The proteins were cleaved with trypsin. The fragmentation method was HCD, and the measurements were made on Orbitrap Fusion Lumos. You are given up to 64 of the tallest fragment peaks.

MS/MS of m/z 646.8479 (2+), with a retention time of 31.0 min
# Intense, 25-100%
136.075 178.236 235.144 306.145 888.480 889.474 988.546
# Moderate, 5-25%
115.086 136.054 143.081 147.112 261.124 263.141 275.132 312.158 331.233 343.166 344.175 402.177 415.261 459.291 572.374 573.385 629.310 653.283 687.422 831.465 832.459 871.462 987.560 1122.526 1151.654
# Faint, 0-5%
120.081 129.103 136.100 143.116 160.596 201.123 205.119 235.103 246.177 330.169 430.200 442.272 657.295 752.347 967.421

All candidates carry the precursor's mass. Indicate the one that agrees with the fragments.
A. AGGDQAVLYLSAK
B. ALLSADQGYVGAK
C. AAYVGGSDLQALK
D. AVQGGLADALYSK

(C)
b and y ions matched to peaks: 1 for A, 1 for B, 9 for C and 1 for D.

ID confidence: high
Fragment ions:
mz,ion
115.086,a2
129.103,y1-H2O
136.075,imm. Y
143.081,b2
147.112,y1
235.144,internal-YV-CO
263.141,internal-YV
306.145,b3
331.233,y3
442.272,y4-NH3
459.291,y4
572.374,y5
831.465,y8
871.462,y9-NH3
888.480,y9
987.560,y10